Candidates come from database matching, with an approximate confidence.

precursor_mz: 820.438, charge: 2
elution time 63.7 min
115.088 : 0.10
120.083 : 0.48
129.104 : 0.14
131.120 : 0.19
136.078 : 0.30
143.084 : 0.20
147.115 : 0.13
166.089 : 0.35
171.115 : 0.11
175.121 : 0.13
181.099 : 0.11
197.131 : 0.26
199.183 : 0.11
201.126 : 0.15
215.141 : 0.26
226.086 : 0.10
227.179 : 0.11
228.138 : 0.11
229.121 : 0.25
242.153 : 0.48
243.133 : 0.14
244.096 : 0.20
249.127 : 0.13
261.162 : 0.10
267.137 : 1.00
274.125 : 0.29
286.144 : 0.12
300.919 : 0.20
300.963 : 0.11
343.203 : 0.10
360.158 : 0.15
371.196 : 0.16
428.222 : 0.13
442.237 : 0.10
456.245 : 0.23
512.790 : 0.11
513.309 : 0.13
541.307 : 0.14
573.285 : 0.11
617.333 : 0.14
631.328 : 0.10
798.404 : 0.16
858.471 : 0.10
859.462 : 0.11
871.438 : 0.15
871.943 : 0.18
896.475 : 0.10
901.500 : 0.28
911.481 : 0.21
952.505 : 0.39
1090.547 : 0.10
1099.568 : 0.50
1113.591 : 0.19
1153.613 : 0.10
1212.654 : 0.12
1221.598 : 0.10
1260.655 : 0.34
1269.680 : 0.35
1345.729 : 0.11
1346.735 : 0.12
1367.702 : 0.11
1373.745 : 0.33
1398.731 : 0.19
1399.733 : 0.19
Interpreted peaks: 166.089: y1 +F | 267.137: y2 +T | 952.505: y8 | 1099.568: y9 +F | 1212.654: y10 +L | 1269.680: y11 +G | 1398.731: y12 +E | 143.084: b2 +AA | 242.153: b3 +V | 371.196: b4 +E | 428.222: b5 +G | 541.307: b6 +L | 901.500: b9 +FGR | 1113.591: b11 +PD | 1260.655: b12 +F | 1373.745: b13 +I | 249.127: y2-H2O | 115.088: a2 | 343.203: a4 | 513.309: a6 | 171.115: internal AV | 197.131: internal IT-H2O | 201.126: internal VE-CO | 215.141: internal IT | 229.121: internal VE | 261.162: internal LF | 286.144: internal VEG | 360.158: internal PDF | 120.083: Imm-F | 1399.733: y12 isotope
Match: AAVEGLFGRPDFITF
Posterior probability: 0.99
Alternative assignments: nothing close
Mods: none | Elemental formula: C78H114N18O21 | Calculated mass: 1638.8406 Da | Matched intensity: 62% | Bond coverage: 11 of 14 | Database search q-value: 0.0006 | Protein: Small ribosomal subunit protein uS4 (rpsD, A0AAW9JZZ5) | Species: Carnobacterium maltaromaticum | Precursor neutral mass: 1638.861 Da

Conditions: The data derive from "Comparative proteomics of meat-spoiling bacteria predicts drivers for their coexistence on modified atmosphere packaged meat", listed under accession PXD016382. Experimental condition: material: bacterial cells; medium: meat simulation medium; time: exponential growth phase. The digestion used trypsin. Spectra from Q Exactive HF-X, fragmentation method HCD.